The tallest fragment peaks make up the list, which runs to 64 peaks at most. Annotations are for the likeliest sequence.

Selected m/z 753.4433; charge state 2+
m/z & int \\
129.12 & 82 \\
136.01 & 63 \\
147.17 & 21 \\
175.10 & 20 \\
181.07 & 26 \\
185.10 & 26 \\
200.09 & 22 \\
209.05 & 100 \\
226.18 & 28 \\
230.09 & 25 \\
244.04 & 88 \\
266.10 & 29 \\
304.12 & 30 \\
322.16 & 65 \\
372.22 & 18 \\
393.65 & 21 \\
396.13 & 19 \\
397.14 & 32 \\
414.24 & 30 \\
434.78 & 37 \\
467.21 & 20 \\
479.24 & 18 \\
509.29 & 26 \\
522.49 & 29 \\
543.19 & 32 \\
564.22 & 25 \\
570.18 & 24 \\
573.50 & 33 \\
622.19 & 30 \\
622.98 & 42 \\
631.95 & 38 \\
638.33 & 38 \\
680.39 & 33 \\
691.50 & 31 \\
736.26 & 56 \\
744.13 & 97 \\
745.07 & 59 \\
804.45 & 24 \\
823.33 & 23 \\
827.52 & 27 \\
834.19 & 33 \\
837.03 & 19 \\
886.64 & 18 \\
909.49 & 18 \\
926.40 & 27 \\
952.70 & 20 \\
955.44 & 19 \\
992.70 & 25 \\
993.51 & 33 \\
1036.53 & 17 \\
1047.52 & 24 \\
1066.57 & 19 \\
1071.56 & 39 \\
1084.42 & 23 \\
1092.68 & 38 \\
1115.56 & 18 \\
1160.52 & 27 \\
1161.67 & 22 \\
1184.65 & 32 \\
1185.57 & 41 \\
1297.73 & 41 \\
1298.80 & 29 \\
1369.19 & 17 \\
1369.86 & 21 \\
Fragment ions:
129.12: y1-H2O
147.17: y1
181.07: a2
200.09: y2-H2O
209.05: b2
304.12: b3-H2O
322.16: b3
467.21: b8²⁺
573.50: y5
680.39: b12²⁺
744.13: p-H2O²⁺
804.45: b7
926.40: y8-NH3
1047.52: b9
1071.56: y9
1160.52: b10
1161.67: b10 iso1
1184.65: y10
1297.73: y11
1298.80: y11 iso1
Top hit: HAILQQLENIKAK (99%)
Modified residues: none
Precursor error: -0.3 ppm
Bonds covered: 8 of 12
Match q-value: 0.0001

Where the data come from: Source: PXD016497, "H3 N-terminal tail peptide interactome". The material is from Xenopus laevis. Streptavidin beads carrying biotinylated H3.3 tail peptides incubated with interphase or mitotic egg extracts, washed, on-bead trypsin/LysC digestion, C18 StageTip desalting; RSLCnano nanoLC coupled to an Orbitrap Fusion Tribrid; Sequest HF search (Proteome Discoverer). Sample conditions: material: egg extract; extract: biotinylated H3.3 N-terminal tail peptide pull-down, streptavidin beads. Protein digestion was performed with trypsin. Fragmentation: HCD. Fragment m/z values are accurate only to about 0.5.